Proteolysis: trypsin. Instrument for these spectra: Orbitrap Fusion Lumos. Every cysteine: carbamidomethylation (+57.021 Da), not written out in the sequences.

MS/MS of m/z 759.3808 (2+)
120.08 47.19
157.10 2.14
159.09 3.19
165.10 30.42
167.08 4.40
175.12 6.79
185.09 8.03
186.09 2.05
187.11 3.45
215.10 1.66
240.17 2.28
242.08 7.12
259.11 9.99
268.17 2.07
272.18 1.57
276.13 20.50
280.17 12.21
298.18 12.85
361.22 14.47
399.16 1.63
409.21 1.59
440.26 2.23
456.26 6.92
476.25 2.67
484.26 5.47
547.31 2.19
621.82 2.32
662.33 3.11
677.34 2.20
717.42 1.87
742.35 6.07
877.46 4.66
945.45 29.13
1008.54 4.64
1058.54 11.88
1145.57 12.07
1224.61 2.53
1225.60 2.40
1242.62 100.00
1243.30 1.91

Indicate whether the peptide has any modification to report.
No, none.

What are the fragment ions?
120.08 is immonium F, 157.10 is internal PS-CO, 159.09 is immonium W, 167.08 is internal PS-H2O, 175.12 is y_1, 185.09 is internal PS, 187.11 is internal SV, 259.11 is b_2-NH3, 276.13 is b_2, 280.17 is internal PSL-H2O, 298.18 is internal PSL, 361.22 is y_3, 399.16 is internal PWD, 476.25 is y_4, 484.26 is internal PSLW, 621.82 is y_10²⁺, 662.33 is y_5, 742.35 is b_6-NH3, 945.45 is y_7, 1058.54 is y_8, 1145.57 is y_9, 1224.61 is y_10-H2O, 1225.60 is y_10-NH3, 1242.62 is y_10

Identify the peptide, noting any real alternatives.
FQPSLWPWDSVR
Estimated probability: 0.99